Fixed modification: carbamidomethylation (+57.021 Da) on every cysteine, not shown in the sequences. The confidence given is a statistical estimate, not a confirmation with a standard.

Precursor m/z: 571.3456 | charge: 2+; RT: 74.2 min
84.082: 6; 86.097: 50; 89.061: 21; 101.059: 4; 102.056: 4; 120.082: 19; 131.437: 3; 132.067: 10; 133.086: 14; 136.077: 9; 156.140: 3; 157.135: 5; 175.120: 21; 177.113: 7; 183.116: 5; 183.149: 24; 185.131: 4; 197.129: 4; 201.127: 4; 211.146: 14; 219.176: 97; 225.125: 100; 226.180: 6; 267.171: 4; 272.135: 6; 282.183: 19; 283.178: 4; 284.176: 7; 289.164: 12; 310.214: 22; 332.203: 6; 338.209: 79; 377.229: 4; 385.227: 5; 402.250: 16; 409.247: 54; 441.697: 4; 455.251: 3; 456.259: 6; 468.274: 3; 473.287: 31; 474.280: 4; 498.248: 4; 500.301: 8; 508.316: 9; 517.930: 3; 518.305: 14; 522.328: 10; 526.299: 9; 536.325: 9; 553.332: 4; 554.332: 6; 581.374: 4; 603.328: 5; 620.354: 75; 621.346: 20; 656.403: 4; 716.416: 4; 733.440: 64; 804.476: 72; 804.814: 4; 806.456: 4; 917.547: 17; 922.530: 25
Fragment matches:
- b2, 225.125
- b3, 338.209
- y5, 620.354
- y7, 804.476
- y6, 733.440
- b4, 409.247
- imm. L/I, 86.097
- y4, 473.287
- int PL-CO, 183.149
- a3, 310.214
- y1, 175.120
- int PLA, 282.183
- imm. F, 120.082
- y3, 402.250
- int PL, 211.146
- y2, 289.164
- b5, 522.328
- y4-NH3, 456.259
- y2-NH3, 272.135
- y5-NH3, 603.328
- int LA-CO, 157.135
- y3-NH3, 385.227
- y6-NH3, 716.416
- int LA, 185.131
- a2, 197.129
Ranking:
1. [Formyl]-VPLALFALNR | 0.90
Modified residues: formylation on the N-terminus
Elemental formula: C54H88N14O13
Calculated monoisotopic mass: 1140.6655 Da
Precursor error: +9.7 ppm
Explained intensity: 66%
Bond coverage: 8 of 9
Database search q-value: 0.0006
Protein's organism: Homo sapiens
Neutral mass: 1140.677 Da

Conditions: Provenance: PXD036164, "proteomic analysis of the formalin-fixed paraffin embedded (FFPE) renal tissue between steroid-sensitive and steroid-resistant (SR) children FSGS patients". The sample analysed here came from Homo sapiens. Experimental condition: material: kidney biopsy, formalin-fixed paraffin-embedded; clinical group: focal segmental glomerulosclerosis (children). The proteins underwent trypsin digestion. Note that the data were acquired on Q Exactive HF with HCD fragmentation.